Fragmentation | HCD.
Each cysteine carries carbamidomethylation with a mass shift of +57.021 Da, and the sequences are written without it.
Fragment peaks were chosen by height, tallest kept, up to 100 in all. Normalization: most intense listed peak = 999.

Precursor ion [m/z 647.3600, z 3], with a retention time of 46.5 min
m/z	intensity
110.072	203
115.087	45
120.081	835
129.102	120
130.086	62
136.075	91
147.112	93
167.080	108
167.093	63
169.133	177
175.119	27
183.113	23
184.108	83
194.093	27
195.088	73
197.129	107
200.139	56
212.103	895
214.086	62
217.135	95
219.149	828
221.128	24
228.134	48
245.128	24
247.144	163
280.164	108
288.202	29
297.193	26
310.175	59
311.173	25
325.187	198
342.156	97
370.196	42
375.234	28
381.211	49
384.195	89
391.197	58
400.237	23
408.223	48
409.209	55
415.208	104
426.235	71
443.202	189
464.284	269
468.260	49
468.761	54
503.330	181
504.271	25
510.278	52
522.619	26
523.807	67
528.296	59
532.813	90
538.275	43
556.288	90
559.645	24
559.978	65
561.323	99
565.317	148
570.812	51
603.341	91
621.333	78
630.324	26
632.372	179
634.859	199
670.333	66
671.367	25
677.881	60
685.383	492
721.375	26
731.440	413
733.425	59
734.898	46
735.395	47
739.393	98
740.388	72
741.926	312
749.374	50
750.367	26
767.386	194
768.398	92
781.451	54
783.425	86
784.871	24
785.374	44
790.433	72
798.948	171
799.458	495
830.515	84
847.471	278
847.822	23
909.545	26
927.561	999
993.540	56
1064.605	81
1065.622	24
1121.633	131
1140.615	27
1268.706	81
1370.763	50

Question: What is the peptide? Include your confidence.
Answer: FVPNITFGHPVVESLRK
Conf.: firm, 99%

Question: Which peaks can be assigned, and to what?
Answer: y8 927.56 | PN internal 212.10 | imm F 120.08 | a2 219.15 | y12++ 685.38 | y6 731.44 | y13++ 741.93 | y15++ 847.47 | y8++ 464.28 | imm H 110.07 | y11++ 634.86 | PNI internal 325.19 | TFGH internal 443.20 | y4 503.33 | y5 632.37 | VP-CO internal 169.13 | y14++ 798.95 | b2 247.14 | y15+++ 565.32 | y10 1121.63 | y1-H2O 129.10 | VP internal 197.13 | y10++ 561.32 | FGH internal 342.16 | y1 147.11 | y9++ 532.81 | y7 830.52 | PN-CO internal 184.11 | y11 1268.71 | GH internal 195.09 | y14-NH3++ 790.43 | PNIT internal 426.24 | y9-H2O++ 523.81 | GH-CO internal 167.09 | y1-NH3 130.09 | y3-NH3++ 200.14 | NI internal 228.13 | PNITFG internal 630.32 | y8-H2O 909.55 | VPN internal 311.17